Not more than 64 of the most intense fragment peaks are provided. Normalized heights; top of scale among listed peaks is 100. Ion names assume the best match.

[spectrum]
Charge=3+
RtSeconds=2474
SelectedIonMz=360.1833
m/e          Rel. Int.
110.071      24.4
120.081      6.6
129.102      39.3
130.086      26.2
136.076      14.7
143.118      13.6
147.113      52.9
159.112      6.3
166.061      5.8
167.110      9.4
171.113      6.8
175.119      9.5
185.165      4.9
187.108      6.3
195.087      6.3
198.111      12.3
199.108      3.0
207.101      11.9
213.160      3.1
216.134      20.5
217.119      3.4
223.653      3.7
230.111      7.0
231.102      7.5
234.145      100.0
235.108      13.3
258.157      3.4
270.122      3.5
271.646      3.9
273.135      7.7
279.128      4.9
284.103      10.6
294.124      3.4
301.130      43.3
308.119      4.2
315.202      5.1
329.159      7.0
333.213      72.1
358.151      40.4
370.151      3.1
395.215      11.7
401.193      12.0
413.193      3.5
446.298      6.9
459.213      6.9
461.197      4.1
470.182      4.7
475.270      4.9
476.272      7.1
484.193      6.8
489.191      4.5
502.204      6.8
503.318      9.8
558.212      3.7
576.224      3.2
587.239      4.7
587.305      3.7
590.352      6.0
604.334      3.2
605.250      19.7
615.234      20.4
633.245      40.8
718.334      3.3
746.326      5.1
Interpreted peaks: y(1) (147.113), y(2) (234.145), y(3) (333.213), y(3)^2 (167.110), y(4) (446.298), y(4)^2 (223.653), y(5) (503.318), y(6) (590.352), b(2) (301.130), b(3) (358.151), b(4) (489.191), b(5) (576.224), b(6) (633.245), b(7) (746.326), y(1)-H2O (129.102), y(1)-NH3 (130.086), y(2)-H2O (216.134), y(2)-NH3 (217.119), y(3)-H2O (315.202), b(5)-H2O (558.212), b(6)-H2O (615.234), b(6)-H2O^2 (308.119), a(2) (273.135), a(4) (461.197), a(6) (605.250), a(7) (718.334), GI-CO internal (143.118), VS-CO internal (159.112), GI internal (171.113), IV-CO internal (185.165), VS internal (187.108), HG internal (195.087), IV internal (213.160), H immonium (110.071), Y immonium (136.076)
Top hit: YHGMSGIVSK (prob. 0.99)
Calculated mass: 1077.5277 Da
Error: +0.3 ppm
Intensity explained: 77%
Backbone bonds with an ion: 8 of 9
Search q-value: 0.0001
From protein: tryptophan synthase (GQ588_08295, A0A857DH23)
Position in protein: 343-352
Species: Dehalobacter restrictus
Measured neutral mass: 1077.528 Da
Residues the ladder does not order: Y1-H2

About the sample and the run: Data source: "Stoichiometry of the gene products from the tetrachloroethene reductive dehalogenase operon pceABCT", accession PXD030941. The sample material stems from Dehalobacter restrictus. The digesting enzyme was trypsin. MS2 spectra: HCD, acquired on Orbitrap Exploris 480.